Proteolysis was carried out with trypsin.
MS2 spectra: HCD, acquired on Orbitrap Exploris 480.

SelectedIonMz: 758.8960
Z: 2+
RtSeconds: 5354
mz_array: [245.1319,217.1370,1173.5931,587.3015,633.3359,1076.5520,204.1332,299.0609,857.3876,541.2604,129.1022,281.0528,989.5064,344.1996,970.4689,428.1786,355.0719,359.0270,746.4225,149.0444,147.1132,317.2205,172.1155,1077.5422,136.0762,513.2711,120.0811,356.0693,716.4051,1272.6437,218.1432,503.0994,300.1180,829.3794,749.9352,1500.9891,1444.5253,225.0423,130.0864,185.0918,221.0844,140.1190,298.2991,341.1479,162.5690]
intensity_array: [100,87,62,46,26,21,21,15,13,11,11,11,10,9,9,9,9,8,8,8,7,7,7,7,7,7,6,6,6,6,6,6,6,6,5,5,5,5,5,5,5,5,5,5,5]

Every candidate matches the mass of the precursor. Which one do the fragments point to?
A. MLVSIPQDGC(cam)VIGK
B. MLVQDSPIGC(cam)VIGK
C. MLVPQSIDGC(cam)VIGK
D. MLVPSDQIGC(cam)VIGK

D, sequence MLVPSDQIGC(cam)VIGK.

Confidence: 99%
Peak annotations:
ion	m/z
y1	147.1132
y2	204.1332
y3	317.2205
y6	633.3359
y7	746.4225
y9	989.5064
y10	1076.5520
y11	1173.5931
y11^2	587.3015
y12	1272.6437
b2	245.1319
b3	344.1996
y1-18	129.1022
y1-17	130.0864
a2	217.1370
internal-PS	185.0918
internal-PSD	300.1180
internal-PSDQ	428.1786
internal-PSDQI	541.2604